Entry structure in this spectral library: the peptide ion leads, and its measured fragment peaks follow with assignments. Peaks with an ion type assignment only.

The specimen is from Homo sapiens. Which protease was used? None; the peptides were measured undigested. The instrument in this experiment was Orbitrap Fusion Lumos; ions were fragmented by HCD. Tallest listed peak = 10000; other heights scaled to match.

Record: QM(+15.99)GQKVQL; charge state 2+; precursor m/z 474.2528
132.102   2905 (y(1)) / 186.087   658 (GQ internal) / 228.134   1171 (VQ internal) / 242.150   5234 (y(2)-18) / 243.134   6450 (y(2)-17) / 259.075   4949 (b(2)-17) / 260.161   2603 (y(2)) / 276.101   1160 (b(2))
314.182   1209 (GQK internal) / 316.096   849 (b(3)-17) / 333.123   1808 (b(3)) / 335.671   1085 (b(6)-18(2+)) / 399.700   1125 (b(7)-18(2+)) / 400.193   798 (b(7)-17(2+)) / 408.705   2549 (b(7)(2+)) / 413.251   3154 (GQKV internal)
443.171   1936 (b(4)-18) / 444.154   2864 (b(4)-17) / 461.180   1227 (b(4)) / 465.247   10000 (precursor-18(2+)) / 470.298   909 (y(4)-17) / 487.324   2013 (y(4)) / 571.265   1617 (b(5)-18) / 572.248   1920 (b(5)-17)
655.377   1982 (y(6)-17) / 670.335   778 (b(6)-18) / 671.319   6733 (b(6)-17) / 672.404   5503 (y(6)) / 688.345   1702 (b(6)) / 799.377   1619 (b(7)-17) / 819.440   795 (y(7))
ID confidence: very high

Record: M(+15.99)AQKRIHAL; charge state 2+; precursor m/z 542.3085
110.071   408 (Imm-H) / 155.081   435 (b(2)-64) / 191.084   686 (a(2)) / 203.139   243 (y(2)) / 340.198   403 (y(3)) / 347.138   355 (b(3)) / 432.238   255 (b(7)-18(2+)) / 433.273   229 (y(7)(2+))
441.242   2406 (b(7)(2+)) / 468.790   303 (y(8)(2+)) / 476.761   2422 (b(8)(2+)) / 510.309   10000 (precursor-64(2+)) / 533.303   974 (precursor-18(2+)) / 533.794   1221 (precursor-17(2+)) / 567.337   232 (b(5)-64) / 609.383   823 (y(5))
631.336   240 (b(5)) / 737.478   746 (y(6)) / 744.415   284 (b(6)) / 817.479   285 (b(7)-64) / 865.534   1151 (y(7)) / 881.476   434 (b(7)) / 936.577   275 (y(8))
ID confidence: very high

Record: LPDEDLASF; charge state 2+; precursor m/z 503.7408
120.081   6074 (Imm-F) / 159.077   317 (AS internal) / 166.086   10000 (y(1)) / 183.149   423 (a(2)) / 211.144   328 (b(2)) / 213.087   795 (PD internal) / 235.108   825 (y(2)-18) / 253.118   6099 (y(2))
300.155   488 (DLA internal) / 306.145   625 (y(3)-18) / 326.171   331 (b(3)) / 342.130   1980 (PDE internal) / 358.161   230 (EDL internal) / 360.103   447 (DED internal) / 455.213   433 (b(4)) / 457.157   4609 (PDED internal)
473.190   264 (DEDL internal) / 494.734   253 (precursor-18(2+)) / 542.246   925 (a(5)) / 552.231   1063 (b(5)-18) / 570.241   4150 (b(5)) / 641.278   2411 (PDEDLA internal) / 655.330   1831 (a(6)) / 665.315   226 (b(6)-18)
683.325   2357 (b(6)) / 726.369   1146 (a(7)) / 736.351   279 (b(7)-18) / 754.362   1415 (b(7)) / 778.321   329 (y(7)-18) / 823.383   789 (b(8)-18) / 841.394   383 (b(8)) / 875.379   547 (y(8)-18)
ID confidence: very high

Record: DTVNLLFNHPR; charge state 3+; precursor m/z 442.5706
110.071   596 (Imm-H) / 120.081   2369 (Imm-F) / 173.128   1400 (TV-28 internal) / 175.119   710 (y(1)) / 183.113   1182 (TV-18 internal) / 189.087   4956 (a(2)) / 199.071   1304 (b(2)-18) / 200.139   4268 (NL-28 internal)
201.123   904 (TV internal) / 214.119   2598 (VN internal) / 217.082   2128 (b(2)) / 228.134   1809 (NL internal) / 233.165   1930 (LF-28 internal) / 261.160   650 (LF internal) / 272.172   3799 (y(2)) / 298.141   1153 (b(3)-18)
327.162   523 (y(5)-17(2+)) / 327.204   1102 (VNL internal) / 335.675   1207 (y(5)(2+)) / 341.219   1166 (NLL internal) / 392.217   1530 (y(6)(2+)) / 399.177   543 (FNH internal) / 409.231   1382 (y(3)) / 448.760   938 (y(7)(2+))
505.781   813 (y(8)(2+)) / 523.274   3354 (y(4)) / 653.315   817 (y(5)-17) / 670.342   10000 (y(5)) / 766.399   829 (y(6)-17) / 783.427   7729 (y(6)) / 896.511   1738 (y(7)) / 1010.553   794 (y(8))
ID confidence: very high

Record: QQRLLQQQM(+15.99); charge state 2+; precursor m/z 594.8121
166.053   8164 (y(1)) / 240.098   2301 (b(2)-17) / 257.124   1979 (b(2)) / 276.102   3059 (y(2)-18) / 277.085   5435 (y(2)-17) / 294.112   2786 (y(2)) / 404.159   3096 (y(3)-18) / 413.225   1768 (b(3))
439.253   1505 (b(7)-18(2+)) / 503.284   2268 (b(8)-18(2+)) / 509.283   2125 (b(4)-17) / 526.310   1678 (b(4)) / 622.368   5054 (b(5)-17) / 639.394   6382 (b(5)) / 750.427   4807 (b(6)-17) / 767.452   10000 (b(6))
867.516   2239 (a(7)) / 878.485   3274 (b(7)-17) / 895.512   6777 (b(7)) / 995.575   1471 (a(8)) / 1006.550   2042 (b(8)-17) / 1023.569   5151 (b(8))
ID confidence: very high